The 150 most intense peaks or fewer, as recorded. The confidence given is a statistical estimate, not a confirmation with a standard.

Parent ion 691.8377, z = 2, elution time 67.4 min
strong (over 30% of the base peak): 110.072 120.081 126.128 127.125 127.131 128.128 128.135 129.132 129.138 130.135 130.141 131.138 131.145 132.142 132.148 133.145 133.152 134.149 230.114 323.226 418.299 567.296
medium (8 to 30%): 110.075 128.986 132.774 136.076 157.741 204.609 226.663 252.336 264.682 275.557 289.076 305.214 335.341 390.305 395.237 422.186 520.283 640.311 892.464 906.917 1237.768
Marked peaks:
230.114  y2 +PN
418.299  b1 +[TMTpro]-I
567.296  b2 +C[Methylthio]
892.464  b5 +PVE
390.305  a1
120.081  F immonium
305.214  intact tag
126.128  tag reporter
127.125  tag reporter
127.131  tag reporter
128.128  tag reporter
128.135  tag reporter
129.132  tag reporter
129.138  tag reporter
130.135  tag reporter
130.141  tag reporter
131.138  tag reporter
131.145  tag reporter
132.142  tag reporter
132.148  tag reporter
133.145  tag reporter
133.152  tag reporter
134.149  tag reporter
Potential peptides:
- [TMTpro]-IC[Methylthio]PVEFNPN, probability 98%
Modifications: a TMTpro tag on the N-terminus and methylthio (MMTS) blocking on C2
Precursor error: -6.2 ppm
Intensity explained: 76%
Bond coverage: 4 of 8
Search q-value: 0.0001
Taxon: Homo sapiens

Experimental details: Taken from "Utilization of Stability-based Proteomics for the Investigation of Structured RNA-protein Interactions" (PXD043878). Source organism: Homo sapiens. The sample: strain: LNCaP; material: nuclear lysate. The enzyme used for digestion was trypsin. MS/MS on Orbitrap Exploris 480, fragmentation by HCD.